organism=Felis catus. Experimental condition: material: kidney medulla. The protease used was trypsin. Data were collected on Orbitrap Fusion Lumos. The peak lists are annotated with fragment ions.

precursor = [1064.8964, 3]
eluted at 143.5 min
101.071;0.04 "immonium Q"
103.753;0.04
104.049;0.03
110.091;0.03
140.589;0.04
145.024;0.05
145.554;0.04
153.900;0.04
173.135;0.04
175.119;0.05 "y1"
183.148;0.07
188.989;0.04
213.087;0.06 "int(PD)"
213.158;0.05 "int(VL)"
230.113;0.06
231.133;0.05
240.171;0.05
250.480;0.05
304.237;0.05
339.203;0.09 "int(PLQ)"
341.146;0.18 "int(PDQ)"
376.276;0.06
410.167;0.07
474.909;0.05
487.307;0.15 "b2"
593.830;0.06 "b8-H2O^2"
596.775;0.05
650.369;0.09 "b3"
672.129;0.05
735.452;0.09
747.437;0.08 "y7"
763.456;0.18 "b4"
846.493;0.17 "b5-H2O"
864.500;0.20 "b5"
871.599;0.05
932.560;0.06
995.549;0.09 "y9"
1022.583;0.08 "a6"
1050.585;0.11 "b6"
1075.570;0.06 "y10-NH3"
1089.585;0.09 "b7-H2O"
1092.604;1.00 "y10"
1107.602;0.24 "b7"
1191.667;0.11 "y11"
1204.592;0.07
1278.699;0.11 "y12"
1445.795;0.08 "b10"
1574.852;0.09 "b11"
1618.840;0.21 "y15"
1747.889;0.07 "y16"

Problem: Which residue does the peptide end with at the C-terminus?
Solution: Arginine, symbol R.

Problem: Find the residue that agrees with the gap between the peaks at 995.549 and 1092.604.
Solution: Gap 97.055: proline (P), residue mass 97.053.

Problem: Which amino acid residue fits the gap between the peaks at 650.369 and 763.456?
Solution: Peak-to-peak difference 113.087; matches leucine or isoleucine (L/I), residue mass 113.084.

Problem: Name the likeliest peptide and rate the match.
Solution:
1. EK[TMT6plex]YLTWGPLQEPDQSVPTFATTSVLR | probable, 95%

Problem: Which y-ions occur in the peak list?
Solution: y1, y7, y9, y10, y11, y12, y15 and y16.

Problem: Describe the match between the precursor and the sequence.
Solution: The calculated m/z comes out at 1064.8975, for an error of -1.0 ppm.

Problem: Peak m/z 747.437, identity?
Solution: m/z 747.437 is labelled y7, which refers to the last 7 residues (ATTSVLR), charge 1+.